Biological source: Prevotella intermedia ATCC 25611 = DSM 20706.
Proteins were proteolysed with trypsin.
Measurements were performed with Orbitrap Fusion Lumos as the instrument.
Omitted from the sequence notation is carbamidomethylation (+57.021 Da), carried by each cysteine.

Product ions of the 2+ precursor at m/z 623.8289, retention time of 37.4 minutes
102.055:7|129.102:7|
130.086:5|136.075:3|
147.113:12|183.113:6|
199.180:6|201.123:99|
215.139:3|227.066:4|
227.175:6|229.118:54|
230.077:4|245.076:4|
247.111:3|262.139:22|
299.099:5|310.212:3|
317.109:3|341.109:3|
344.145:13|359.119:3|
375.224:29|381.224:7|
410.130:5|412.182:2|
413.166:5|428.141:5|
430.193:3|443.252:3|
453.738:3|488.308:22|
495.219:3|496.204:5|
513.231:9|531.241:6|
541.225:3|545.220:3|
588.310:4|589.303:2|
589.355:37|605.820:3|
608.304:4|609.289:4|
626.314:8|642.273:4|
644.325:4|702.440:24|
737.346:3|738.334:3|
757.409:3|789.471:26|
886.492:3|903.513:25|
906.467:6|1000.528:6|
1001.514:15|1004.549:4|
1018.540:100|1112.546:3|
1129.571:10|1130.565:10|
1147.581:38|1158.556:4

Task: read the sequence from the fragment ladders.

The precursor has m/z 623.8289 and charge 2+, which gives a neutral mass of 1245.643 Da.

Reading the y ions from the C-terminus, with water plus a proton (19.018) as the start:
y1 147.113: +128.095 = K
y2 262.139: +115.026 = D
y3 375.224: +113.085 = L/I
y4 488.308: +113.084 = L/I
y5 589.355: +101.047 = T
y6 702.440: +113.085 = L/I
y7 789.471: +87.031 = S
y8 903.513: +114.042 = N
y9 1018.540: +115.027 = D
y10 1147.581: +129.041 = E
Final y -> MH+: 99.07 = V

Reading the b ions from the N-terminus, with a proton (1.007) as the start:
b2 229.118: +228.111 = possibly D + L/I, or E + V, or M + P (order not shown)
b3 344.145: +115.027 = D
b5 545.220: +201.075 = possibly N + S (order not shown)

The peptide matched here is VEDNSLTILDK; its mass is calculated as 1245.645 Da. The ladders do not distinguish L from I.

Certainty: 0.99
Matched peaks: [(102.06, "Imm-E"), (129.10, "y1-H2O"), (130.09, "y1-NH3"), (147.11, "y1"), (199.18, "internal IL-CO"), (201.12, "a2"), (215.14, "internal LT"), (227.07, "internal ED-H2O"), (227.18, "internal IL"), (229.12, "b2"), (230.08, "internal DN"), (245.08, "internal ED"), (262.14, "y2"), (299.10, "internal DNS-H2O"), (317.11, "internal DNS"), (341.11, "internal EDN-H2O"), (344.15, "b3"), (359.12, "internal EDN"), (375.22, "y3"), (430.19, "internal DNSL"), (443.25, "y8-H2O++"), (488.31, "y4"), (545.22, "b5"), (589.36, "y5"), (702.44, "y6"), (789.47, "y7"), (886.49, "y8-NH3"), (903.51, "y8"), (1000.53, "y9-H2O"), (1001.51, "y9-NH3"), (1018.54, "y9"), (1129.57, "y10-H2O"), (1130.57, "y10-NH3"), (1147.58, "y10")]